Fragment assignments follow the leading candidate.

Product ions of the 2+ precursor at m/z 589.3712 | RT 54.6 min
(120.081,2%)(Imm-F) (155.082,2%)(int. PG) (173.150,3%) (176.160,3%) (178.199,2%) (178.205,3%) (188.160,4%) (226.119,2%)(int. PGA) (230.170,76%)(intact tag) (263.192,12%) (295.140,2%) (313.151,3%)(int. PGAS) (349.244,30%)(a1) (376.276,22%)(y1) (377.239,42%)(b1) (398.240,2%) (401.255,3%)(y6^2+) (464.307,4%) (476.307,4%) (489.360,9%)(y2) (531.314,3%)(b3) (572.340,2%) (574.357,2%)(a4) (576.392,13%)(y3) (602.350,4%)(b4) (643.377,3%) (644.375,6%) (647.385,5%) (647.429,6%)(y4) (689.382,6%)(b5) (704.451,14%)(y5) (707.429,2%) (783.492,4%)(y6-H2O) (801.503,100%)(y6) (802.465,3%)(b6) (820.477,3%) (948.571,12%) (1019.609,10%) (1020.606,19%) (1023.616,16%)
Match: [TMT6plex]-FPGASLK[TMT6plex] (prob. 99%)
Theoretical neutral mass: 1176.7272 Da; Precursor mass error: +0.5 ppm; Share of listed intensity explained: 74%; Cleavages seen: 6 of 6; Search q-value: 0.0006; Protein: Isoleucine--tRNA ligase, cytoplasmic (Iars1, Q8BU30); Taxon: Mus musculus; Residues the ladder does not order: none

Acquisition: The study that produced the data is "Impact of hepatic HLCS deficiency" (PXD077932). The sample originates from Mus musculus. Recorded for this sample: run type: fraction series; material: liver; genotype: Hlcs floxed; time: 24 h fasted; tmt mix: eGFP-injected control and iCre-injected Hlcs liver knockout; fraction: 12. The proteins were cleaved with trypsin. Which instrument and fragmentation? Orbitrap Fusion Lumos and HCD.